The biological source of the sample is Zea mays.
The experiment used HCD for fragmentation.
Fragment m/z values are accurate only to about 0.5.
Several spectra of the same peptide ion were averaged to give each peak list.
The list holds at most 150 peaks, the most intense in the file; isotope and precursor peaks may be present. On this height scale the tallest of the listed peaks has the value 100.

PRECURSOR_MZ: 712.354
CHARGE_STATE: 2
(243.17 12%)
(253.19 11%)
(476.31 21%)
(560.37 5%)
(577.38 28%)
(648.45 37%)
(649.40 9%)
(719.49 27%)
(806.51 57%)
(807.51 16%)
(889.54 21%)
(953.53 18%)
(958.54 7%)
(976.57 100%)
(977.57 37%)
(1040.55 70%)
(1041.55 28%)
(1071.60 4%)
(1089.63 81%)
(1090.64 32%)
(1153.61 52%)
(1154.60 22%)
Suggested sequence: NGVISM(+15.99)SAATGFPR - high, 99%
Molecular formula: C60H98N18O20S; Monoisotopic mass: 1422.6925 Da; Bond coverage: 8 of 13; Order taken from the database: N1-V3, G11-R14
Assigned peaks:
a3	243.17
b3-H2O	253.19
y4	476.31
y5-NH3	560.37
y5	577.38
y6	648.45
y6 isotope	649.40
y7	719.49
y8	806.51
y8 isotope	807.51
y9	953.53
y10	1040.55
y10 isotope	1041.55
y11	1153.61
y11 isotope	1154.60